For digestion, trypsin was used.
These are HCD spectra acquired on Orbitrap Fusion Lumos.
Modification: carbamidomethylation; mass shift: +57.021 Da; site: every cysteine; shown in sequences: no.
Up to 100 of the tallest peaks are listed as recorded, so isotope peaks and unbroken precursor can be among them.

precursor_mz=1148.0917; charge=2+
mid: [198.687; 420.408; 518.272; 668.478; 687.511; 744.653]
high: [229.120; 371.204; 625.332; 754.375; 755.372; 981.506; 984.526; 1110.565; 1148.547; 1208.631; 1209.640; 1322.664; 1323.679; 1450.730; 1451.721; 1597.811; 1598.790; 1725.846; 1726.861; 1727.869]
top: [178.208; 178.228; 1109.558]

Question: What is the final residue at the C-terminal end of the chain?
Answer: Arginine [R].

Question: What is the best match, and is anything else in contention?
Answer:
- DLVK[GG]QFQNVQQVEYSSIR [0.99]

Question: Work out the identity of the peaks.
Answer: y5 625.33; y6 +E 754.38; y8 +QV 981.51; y9 +Q 1109.56; y10 +V 1208.63; y11 +N 1322.66; y12 +Q 1450.73; y13 +F 1597.81; y14 +Q 1725.85; b2 +DL 229.12; int K[GG]Q 371.20; int K[GG]QF 518.27; y6 13C 755.37; y9 13C 1110.57; y10 13C 1209.64; y11 13C 1323.68; y12 13C 1451.72; y14 13C 1726.86; y14 13C2 1727.87